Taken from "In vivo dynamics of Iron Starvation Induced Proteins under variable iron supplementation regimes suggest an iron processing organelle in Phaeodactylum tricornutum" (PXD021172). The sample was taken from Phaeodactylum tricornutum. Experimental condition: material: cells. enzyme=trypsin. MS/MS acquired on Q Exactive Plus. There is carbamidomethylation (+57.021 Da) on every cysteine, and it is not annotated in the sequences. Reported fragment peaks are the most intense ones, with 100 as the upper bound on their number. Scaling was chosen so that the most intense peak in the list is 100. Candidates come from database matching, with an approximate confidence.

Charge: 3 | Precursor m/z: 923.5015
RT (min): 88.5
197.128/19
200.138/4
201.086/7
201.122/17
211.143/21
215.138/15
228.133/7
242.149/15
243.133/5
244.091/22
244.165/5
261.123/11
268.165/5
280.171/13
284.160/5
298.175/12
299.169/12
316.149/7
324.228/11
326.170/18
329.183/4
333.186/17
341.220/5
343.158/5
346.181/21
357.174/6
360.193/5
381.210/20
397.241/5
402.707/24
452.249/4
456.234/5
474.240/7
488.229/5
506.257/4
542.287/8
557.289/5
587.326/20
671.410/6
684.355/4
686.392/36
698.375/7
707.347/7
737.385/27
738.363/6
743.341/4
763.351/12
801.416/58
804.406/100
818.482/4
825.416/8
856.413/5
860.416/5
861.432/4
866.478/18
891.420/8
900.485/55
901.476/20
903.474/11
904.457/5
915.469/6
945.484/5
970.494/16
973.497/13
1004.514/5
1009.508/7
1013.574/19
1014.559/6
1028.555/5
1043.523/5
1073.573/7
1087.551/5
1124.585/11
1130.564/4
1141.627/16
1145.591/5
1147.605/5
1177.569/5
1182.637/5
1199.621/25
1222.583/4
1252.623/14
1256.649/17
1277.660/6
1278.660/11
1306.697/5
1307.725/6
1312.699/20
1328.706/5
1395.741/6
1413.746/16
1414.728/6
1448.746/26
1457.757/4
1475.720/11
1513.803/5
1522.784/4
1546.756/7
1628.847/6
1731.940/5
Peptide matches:
* ITSADILAREEITVDQLVDVIQGNR [confident]
Molecular formula: C118H202N34O42
Bonds covered: 14 of 24
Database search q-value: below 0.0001
Protein: OBG-type G domain-containing protein (PTTT1_LOCUS2734, A0A8J9S1W6)
Taxon: Phaeodactylum tricornutum
Neutral mass: 2767.483 Da
Stretches of unproven order: I1-T2, S3-D5, I6-E11, G23-R25
Matched peaks: 346.18: y3 | 474.24: y4 | 587.33: y5 | 686.39: y6 | 801.42: y7 | 900.49: y8 | 1013.57: y9 | 1141.63: y10 | 1256.65: y11 | 1277.66: y23^2 | 215.14: b2 | 488.23: b5 | 1199.62: b11 | 1312.70: b12 | 1413.75: b13 | 197.13: b2-H2O | 284.16: b3-H2O | 1395.74: b13-H2O | 698.38: b13-H2O^2 | 299.17: int IQG | 316.15: int TVD | 343.16: int VDQ | 357.17: int DQL